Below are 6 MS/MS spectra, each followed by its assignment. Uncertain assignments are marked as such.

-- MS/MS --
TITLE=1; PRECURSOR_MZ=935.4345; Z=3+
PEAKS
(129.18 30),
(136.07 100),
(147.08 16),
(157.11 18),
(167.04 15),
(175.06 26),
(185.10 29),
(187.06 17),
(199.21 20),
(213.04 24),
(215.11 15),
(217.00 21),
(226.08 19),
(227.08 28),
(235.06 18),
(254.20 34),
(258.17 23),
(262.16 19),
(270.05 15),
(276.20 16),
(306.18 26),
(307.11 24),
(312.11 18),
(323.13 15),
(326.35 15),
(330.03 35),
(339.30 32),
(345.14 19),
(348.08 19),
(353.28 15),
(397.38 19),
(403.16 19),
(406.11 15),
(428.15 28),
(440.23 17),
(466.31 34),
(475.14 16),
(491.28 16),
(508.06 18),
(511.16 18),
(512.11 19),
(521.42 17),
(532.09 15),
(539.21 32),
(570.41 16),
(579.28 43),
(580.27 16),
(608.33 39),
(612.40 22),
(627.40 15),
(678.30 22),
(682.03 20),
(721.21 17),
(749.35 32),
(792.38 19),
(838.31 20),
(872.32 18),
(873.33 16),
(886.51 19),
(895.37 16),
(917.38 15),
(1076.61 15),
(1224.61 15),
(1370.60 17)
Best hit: RPVSVS[Phospho]PSSSQEISENQYAVICSEK (good)
Theoretical neutral mass: 2803.2736 Da | Error: +2.9 ppm | Intensity explained: 42% | Source protein: Syntaxin-binding protein 5 (Stxbp5, Q8K400) | Location: 898-922 | Order not shown by the fragments: R1-P2, V3-S4, S6-I13, S14-Y18, C22-S23
What each peak is: {"a1 or y1-H2O": 129.18, "imm Y": 136.07, "y1": 147.08, "a2": 226.08, "b2": 254.20, "y2-H2O": 258.17, "y2": 276.20, "y3-H2O": 345.14, "b3 or b7-H3PO4++": 353.28, "b4": 440.23, "y4": 466.31, "b5": 539.21, "y5": 579.28, "y5 13C": 580.27, "b6-H3PO4": 608.33, "b12-H3PO4++": 612.40, "y6": 678.30, "y7": 749.35, "b8-H3PO4": 792.38, "b8-H2O": 872.32, "y8-NH3": 895.37, "y12": 1370.60}

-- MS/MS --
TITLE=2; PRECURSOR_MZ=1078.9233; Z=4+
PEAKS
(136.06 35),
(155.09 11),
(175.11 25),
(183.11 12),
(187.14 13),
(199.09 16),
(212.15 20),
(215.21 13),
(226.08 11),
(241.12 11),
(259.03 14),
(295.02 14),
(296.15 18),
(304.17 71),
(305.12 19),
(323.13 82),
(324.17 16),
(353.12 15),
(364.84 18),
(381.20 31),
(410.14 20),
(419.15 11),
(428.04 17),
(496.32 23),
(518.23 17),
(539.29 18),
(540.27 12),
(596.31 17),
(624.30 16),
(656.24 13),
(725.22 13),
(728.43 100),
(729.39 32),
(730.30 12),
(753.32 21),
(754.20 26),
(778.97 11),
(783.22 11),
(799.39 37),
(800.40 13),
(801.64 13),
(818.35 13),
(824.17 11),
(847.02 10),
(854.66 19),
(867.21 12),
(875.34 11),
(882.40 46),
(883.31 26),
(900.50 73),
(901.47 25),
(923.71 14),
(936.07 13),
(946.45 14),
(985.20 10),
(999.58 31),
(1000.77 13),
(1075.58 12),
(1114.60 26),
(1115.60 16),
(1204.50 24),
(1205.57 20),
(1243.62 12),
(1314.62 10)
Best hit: no peptide assigned

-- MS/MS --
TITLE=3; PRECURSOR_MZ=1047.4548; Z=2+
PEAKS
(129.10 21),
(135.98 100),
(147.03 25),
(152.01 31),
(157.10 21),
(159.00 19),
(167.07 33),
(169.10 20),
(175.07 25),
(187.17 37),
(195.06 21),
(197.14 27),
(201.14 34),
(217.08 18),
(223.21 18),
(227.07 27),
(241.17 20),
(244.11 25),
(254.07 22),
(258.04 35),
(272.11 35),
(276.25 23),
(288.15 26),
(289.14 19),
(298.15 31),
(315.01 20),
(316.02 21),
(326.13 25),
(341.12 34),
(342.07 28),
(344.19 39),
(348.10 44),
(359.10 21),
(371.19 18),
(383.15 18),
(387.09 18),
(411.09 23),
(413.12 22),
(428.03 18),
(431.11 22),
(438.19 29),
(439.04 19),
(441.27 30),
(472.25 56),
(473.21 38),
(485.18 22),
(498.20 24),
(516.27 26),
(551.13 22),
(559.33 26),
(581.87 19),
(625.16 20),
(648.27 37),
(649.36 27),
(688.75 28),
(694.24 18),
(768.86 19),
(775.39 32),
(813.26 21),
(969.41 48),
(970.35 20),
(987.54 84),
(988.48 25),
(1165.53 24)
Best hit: ASLS[Phospho]PMDEPVPDSESPVEK (good)
Theoretical neutral mass: 2092.8912 Da | Error: +1.8 ppm | Intensity explained: 29% | Source protein: Microtubule-associated protein 1B (Map1b, P14873) | Location: 1370-1388 | Order not shown by the fragments: A1-S2, S4-V10, P11-D12, S13-E14, P16-V17
What each peak is: {"y1-H2O": 129.10, "y1": 147.03, "b2": 159.00, "a3": 244.11, "b3-H2O": 254.07, "b3": 272.11, "y2": 276.25, "b4-H3PO4": 341.12, "a4": 411.09, "b5-H3PO4": 438.19, "y4": 472.25, "y5": 559.33, "y7": 775.39, "b8-H3PO4": 813.26, "y9": 987.54, "y9 13C": 988.48, "y11-H2O": 1165.53}

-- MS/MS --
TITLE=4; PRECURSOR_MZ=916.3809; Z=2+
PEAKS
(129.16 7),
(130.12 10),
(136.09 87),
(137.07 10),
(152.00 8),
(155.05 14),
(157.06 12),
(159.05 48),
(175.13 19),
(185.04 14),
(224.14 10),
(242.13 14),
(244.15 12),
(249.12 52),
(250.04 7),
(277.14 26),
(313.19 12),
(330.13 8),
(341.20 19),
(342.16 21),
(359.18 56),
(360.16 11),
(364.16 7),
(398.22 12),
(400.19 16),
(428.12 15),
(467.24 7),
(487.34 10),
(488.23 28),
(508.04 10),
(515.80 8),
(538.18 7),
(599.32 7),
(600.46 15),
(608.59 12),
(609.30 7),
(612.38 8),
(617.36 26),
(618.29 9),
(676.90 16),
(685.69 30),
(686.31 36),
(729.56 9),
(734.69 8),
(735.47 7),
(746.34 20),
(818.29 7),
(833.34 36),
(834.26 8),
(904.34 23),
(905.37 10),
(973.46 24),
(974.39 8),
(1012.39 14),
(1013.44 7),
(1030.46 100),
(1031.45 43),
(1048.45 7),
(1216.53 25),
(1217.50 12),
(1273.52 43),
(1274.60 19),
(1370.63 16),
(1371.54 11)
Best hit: YLSPGWGS[Phospho]ASEEEPSR (firm)
Theoretical neutral mass: 1830.7462 Da | Error: +0.6 ppm | Intensity explained: 67% | Source protein: La-related protein 6 (Larp6, Q8BN59) | Location: 49-64 | Order not shown by the fragments: Y1-L2, G5-S8, P14-S15
What each peak is: {"y1-H2O": 157.06, "imm W": 159.05, "y1": 175.13, "y2-H2O": 244.15, "a2": 249.12, "b2": 277.14, "y3-H2O": 341.20, "y3-NH3": 342.16, "y3": 359.18, "y3 13C": 360.16, "b3": 364.16, "y9-H3PO4++": 487.34, "y4": 488.23, "y10-H3PO4++": 515.80, "y5-H2O": 599.32, "y5": 617.36, "y5 13C": 618.29, "b6-H2O or y12++": 686.31, "y13++": 734.69, "y6": 746.34, "y7": 833.34, "y7 13C": 834.26, "y8": 904.34, "y8 13C": 905.37, "y9-H3PO4": 973.46, "y9-H3PO4 13C": 974.39, "y10-H3PO4": 1030.46, "y10-H3PO4 13C": 1031.45, "y11-H3PO4": 1216.53, "y11-H3PO4 13C": 1217.50, "y12-H3PO4": 1273.52, "y12-H3PO4 13C": 1274.60, "y13-H3PO4": 1370.63, "y12": 1371.54}

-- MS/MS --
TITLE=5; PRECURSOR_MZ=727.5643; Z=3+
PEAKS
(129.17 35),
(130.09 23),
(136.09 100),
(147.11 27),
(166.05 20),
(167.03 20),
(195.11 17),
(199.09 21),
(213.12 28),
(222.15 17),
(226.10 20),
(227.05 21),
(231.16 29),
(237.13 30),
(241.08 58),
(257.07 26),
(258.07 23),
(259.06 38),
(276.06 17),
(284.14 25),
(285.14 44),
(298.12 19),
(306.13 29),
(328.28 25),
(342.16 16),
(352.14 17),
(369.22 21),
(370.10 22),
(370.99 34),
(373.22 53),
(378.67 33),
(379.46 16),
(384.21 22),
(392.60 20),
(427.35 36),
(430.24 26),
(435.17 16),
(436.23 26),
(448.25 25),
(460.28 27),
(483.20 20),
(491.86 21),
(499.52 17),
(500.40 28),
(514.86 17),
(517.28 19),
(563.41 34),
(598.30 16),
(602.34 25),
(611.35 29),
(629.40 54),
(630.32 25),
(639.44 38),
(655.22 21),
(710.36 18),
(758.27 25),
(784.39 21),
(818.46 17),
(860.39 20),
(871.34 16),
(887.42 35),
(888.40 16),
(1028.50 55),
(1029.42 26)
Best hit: HFYS[Phospho]S[Phospho]SES[Phospho]EEEEESHK (tentative); else HFYS[Phospho]SS[Phospho]ES[Phospho]EEEEESHK (speculative); else HFYS[Phospho]S[Phospho]S[Phospho]ESEEEEESHK (speculative); else HFYSS[Phospho]S[Phospho]ES[Phospho]EEEEESHK (speculative)
The peaks do not settle the modification site.
Source protein: SH3-containing GRB2-like protein 3-interacting protein 1 (Sgip1, Q8VD37) | Location: 100-115
What each peak is for the leading candidate: {"y1-H2O": 129.17, "imm Y": 136.09, "y1": 147.11, "a2": 257.07, "b4-H3PO4++": 259.06, "y2": 284.14, "b2": 285.14, "y3": 370.99, "b3-H2O": 430.24, "b3": 448.25, "y4-NH3": 483.20, "b4-H3PO4": 517.28, "y5-H2O": 611.35, "y5": 629.40, "y5 13C": 630.32, "y6": 758.27, "y13-H3PO4++": 818.46, "y7": 887.42, "y7 13C": 888.40}

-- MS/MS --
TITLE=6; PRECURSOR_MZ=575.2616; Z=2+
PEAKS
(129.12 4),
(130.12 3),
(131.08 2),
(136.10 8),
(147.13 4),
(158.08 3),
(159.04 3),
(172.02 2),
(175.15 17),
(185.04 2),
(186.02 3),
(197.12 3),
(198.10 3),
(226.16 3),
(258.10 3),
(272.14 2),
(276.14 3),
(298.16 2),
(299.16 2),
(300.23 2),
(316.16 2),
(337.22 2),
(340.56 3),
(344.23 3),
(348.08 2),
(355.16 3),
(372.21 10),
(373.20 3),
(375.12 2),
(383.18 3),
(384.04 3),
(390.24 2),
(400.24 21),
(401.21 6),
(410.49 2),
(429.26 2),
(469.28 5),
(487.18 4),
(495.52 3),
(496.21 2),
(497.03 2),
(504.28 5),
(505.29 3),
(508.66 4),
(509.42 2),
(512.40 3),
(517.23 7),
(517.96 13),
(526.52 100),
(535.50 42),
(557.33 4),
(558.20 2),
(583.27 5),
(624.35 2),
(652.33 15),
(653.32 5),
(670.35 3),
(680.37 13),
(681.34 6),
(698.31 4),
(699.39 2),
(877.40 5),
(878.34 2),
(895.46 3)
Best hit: RS[Phospho]RGSSYTR (tentative); else RSRGS[Phospho]SYTR (speculative); else RSRGSSYT[Phospho]R (speculative); else RSRGSS[Phospho]YTR (speculative)
The peaks do not settle the modification site.
What each peak is for the leading candidate: {"a1": 129.12, "imm Y": 136.10, "y1-NH3": 158.08, "y1": 175.15, "b2-H3PO4": 226.16, "y2": 276.14, "prec-H3PO4++": 526.52, "b5": 624.35, "y6-H2O": 652.33, "y6": 670.35, "b8-H3PO4": 877.40, "b8-H3PO4 13C": 878.34, "y8-H3PO4": 895.46}

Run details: The sample was sourced from Mus musculus. Instrument | Orbitrap Fusion Lumos. Low-resolution MS/MS; allow 0.5 m/z on fragment masses.